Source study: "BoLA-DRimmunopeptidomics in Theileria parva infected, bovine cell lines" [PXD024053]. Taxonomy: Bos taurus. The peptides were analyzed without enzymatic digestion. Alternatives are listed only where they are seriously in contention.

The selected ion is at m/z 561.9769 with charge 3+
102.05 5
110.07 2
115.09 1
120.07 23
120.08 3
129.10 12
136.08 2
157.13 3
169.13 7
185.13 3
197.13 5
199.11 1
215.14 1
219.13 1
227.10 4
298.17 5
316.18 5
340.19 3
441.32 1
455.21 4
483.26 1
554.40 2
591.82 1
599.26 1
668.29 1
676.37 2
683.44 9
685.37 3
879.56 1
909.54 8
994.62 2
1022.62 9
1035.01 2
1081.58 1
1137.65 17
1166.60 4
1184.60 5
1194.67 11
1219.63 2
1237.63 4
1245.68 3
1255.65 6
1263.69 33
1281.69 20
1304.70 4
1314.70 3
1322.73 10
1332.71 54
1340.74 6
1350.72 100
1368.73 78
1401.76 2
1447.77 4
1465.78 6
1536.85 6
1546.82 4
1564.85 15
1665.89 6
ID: LAKKIEPELDGSSPVT
Est. probability: 0.99
Modified residues: none
Formula: C74H126N18O26
Calculated monoisotopic mass: 1682.9091 Da
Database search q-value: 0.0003
From protein: Glucose-6-phosphate isomerase (GPI, Q3ZBD7)
Position in protein: 521-536
Measured neutral mass: 1682.909 Da
Residues whose order the peaks leave open: L1-A2, P7-E8
Annotated peaks: y1-H2O+ at 102.05, y1+ at 120.07, a2+ at 157.13, internal PV-CO at 169.13, b2+ at 185.13, internal PV at 197.13, internal EP-CO at 199.11, y2+ at 219.13, internal EP at 227.10, y3-H2O+ at 298.17, y3+ at 316.18, internal IEP at 340.19, b4+ at 441.32, internal PELD at 455.21, b5+ at 554.40, internal PELDGS at 599.26, b6+ at 683.44, b8+ at 909.54, a9+ at 994.62, b9+ at 1022.62, b10+ at 1137.65, b11+ at 1194.67, b12-H2O+ at 1263.69, b12+ at 1281.69, a13+ at 1340.74, b13-H2O+ at 1350.72, b13+ at 1368.73, b14-H2O+ at 1447.77, b14+ at 1465.78, a15+ at 1536.85, b15+ at 1564.85